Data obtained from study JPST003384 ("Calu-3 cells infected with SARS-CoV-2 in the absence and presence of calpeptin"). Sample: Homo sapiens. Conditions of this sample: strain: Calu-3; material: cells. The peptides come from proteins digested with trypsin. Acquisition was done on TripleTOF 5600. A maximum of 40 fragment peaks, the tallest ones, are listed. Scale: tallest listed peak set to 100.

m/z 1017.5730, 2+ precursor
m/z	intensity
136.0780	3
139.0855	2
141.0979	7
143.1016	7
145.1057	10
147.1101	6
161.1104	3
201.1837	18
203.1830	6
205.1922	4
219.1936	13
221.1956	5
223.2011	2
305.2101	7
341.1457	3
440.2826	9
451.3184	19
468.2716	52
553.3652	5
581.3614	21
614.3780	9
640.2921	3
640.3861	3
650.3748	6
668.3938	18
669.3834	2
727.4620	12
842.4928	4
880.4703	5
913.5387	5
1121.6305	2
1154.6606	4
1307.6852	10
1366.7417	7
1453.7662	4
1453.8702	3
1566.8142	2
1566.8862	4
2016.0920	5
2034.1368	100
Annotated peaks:
y1 +K(+304.21)	451.32
y2 +Y	614.38
y3 +L	727.46
y4 +D	842.49
y5 +A	913.54
y7 +QL	1154.66
y9 +PD	1366.74
y10 +S	1453.77
y11 +I	1566.89
b1 +(+304.21)-Y	468.27
b2 +I	581.36
b3 +S	668.39
b5 +PD	880.47
b7 +QL	1121.63
b9 +AD	1307.69
b3-18	650.37
b11-17	1566.81
a1	440.28
a2	553.37
a3	640.39
precursor	2034.14
internal PDQ	341.15
internal PDQLAD	640.29
Y immonium	136.08
whole tag	305.21
Best hit: (+304.21)-YISPDQLADLYK(+304.21), secure
Mods: an iTRAQ 8-plex tag on the N-terminus and an iTRAQ 8-plex tag on K12; Molecular formula: C80[13C]14H148N20[15N]2O27; Precursor error: +1.0 ppm; Matched intensity: 77%; Bonds covered: 9 of 11; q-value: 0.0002; Observed mass: 2033.131 Da; Order taken from the database: P4-D5, Q6-L7